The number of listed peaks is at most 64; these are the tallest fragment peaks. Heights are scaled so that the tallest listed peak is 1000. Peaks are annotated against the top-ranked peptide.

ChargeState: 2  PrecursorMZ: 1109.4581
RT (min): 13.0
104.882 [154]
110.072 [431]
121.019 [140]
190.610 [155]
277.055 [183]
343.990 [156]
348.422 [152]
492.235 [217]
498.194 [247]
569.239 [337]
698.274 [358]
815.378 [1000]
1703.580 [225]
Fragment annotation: 492.235 [y(4)], 815.378 [y(7)], 498.194 [b(5)], 698.274 [b(7)], 110.072 [immonium H]
Top candidate: GSSEHAESENLDM(ox)PPEDETK
Chance of being right: 90%
PTMs: oxidation on M13
Formula: C88H136N24O41S
Error: +0.0 ppm
Matched intensity: 60%
Bond coverage: 4 of 19
Measured neutral mass: 2216.902 Da

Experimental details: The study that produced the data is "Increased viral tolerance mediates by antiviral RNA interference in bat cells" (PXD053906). Sample species: Pteropus alecto. Sample conditions: strain: PaKi (bat kidney cell line); material: cell lysate immunoprecipitate; treatment: Sindbis virus (SINV-GFP) infection; dose: MOI 0.5; time: 24 h post infection; extract: J2 anti-dsRNA antibody pull-down. Enzymatic digestion was performed using trypsin. Spectra from Q Exactive HF, fragmentation method HCD.